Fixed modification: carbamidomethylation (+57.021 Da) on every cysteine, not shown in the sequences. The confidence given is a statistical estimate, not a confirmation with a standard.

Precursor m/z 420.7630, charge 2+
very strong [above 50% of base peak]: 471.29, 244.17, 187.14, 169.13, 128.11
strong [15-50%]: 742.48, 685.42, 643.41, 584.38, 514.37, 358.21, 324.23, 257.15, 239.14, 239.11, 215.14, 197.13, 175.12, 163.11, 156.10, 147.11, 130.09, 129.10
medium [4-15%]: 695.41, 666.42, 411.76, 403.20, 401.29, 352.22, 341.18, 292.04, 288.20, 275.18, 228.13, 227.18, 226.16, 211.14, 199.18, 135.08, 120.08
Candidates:
1. [+42.0106]-LTLLNPK, 85%
PTMs: acetylation on the N-terminus | Monoisotopic mass: 839.5117 Da | Precursor error: -0.2 ppm | Backbone bonds with an ion: 6 of 6 | Source protein: ATP-citrate synthase (ACLY, P53396) | Protein's organism: Homo sapiens | Measured neutral mass: 839.511 Da | Residues the ladder does not order: none
Annotated peaks: 147.11 is y1, 244.17 is y2, 358.21 is y3, 471.29 is y4, 584.38 is y5, 685.42 is y6, 156.10 is b1, 257.15 is b2, 129.10 is y1-H2O, 130.09 is y1-NH3, 226.16 is y2-H2O, 341.18 is y3-NH3, 239.14 is b2-H2O, 352.22 is b3-H2O, 128.11 is a1, 411.76 is prec-H2O++, 187.14 is int. TL-CO, 197.13 is int. TL-H2O, 199.18 is int. LL-CO, 215.14 is int. TL, 227.18 is int. LL, 228.13 is int. LN

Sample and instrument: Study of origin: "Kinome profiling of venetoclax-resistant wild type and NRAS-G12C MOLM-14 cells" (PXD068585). Source organism: Homo sapiens. The sample: strain: MOLM-14; material: cells; genotype: NRAS G12C; extract: multiplexed kinase inhibitor bead enrichment. Cleavage enzyme: trypsin. Fragmentation: HCD; instrument: Q Exactive HF.